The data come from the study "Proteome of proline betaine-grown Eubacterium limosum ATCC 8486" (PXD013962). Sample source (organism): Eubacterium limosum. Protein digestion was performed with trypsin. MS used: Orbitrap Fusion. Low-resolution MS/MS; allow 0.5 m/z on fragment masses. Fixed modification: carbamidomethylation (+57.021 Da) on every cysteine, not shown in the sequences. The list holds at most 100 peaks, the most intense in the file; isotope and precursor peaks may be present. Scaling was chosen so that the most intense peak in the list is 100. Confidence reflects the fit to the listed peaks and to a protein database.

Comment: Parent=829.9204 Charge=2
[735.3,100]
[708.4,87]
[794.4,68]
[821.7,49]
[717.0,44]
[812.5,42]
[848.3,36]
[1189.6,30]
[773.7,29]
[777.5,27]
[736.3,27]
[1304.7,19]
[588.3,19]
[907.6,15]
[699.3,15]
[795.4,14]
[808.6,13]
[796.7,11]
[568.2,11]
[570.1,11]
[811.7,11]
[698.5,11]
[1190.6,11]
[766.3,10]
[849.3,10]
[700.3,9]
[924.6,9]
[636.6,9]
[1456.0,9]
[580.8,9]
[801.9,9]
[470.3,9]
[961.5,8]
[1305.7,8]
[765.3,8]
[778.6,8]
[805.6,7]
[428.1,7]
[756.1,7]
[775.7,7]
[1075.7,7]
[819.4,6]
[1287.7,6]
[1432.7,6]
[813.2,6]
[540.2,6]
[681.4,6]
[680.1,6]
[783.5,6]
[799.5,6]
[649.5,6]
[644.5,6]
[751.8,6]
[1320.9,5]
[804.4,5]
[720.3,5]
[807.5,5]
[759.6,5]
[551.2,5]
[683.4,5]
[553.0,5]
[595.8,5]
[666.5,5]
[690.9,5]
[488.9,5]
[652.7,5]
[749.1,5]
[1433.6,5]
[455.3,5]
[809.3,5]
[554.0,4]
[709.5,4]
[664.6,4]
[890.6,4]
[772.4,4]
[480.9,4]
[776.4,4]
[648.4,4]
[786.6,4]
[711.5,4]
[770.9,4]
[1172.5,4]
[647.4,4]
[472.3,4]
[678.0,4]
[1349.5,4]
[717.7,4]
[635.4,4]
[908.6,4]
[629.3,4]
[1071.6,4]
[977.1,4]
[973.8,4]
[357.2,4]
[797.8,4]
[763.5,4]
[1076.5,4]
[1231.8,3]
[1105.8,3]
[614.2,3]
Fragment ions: 588.3 -> y5 | 735.3 -> y6 | 848.3 -> y7 | 961.5 -> y8 | 1075.7 -> y9 | 1189.6 -> y10 | 1304.7 -> y11 | 1432.7 -> y12 | 717.0 -> y12++ | 773.7 -> y13++ | 470.3 -> b4 | 698.5 -> b6 | 811.7 -> b7 | 924.6 -> b8 | 1071.6 -> b9 | 1231.8 -> b10 | 681.4 -> b6-NH3 | 794.4 -> b7-NH3 | 907.6 -> b8-NH3 | 736.3 -> y6 isotope | 795.4 -> b7-NH3 isotope | 849.3 -> y7 isotope | 908.6 -> b8-NH3 isotope | 1076.5 -> y9 isotope | 1190.6 -> y10 isotope | 1305.7 -> y11 isotope | 1433.6 -> y12 isotope
Sequences that fit: {"LLQDNNLIFCSHGK": "99%"}
Modified residues: only the fixed ones
Elemental formula: C72H115N21O22S
Theoretical neutral mass: 1657.8246 Da
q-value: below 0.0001
Observed mass: 1657.826 Da
Stretches of unproven order: S11-K14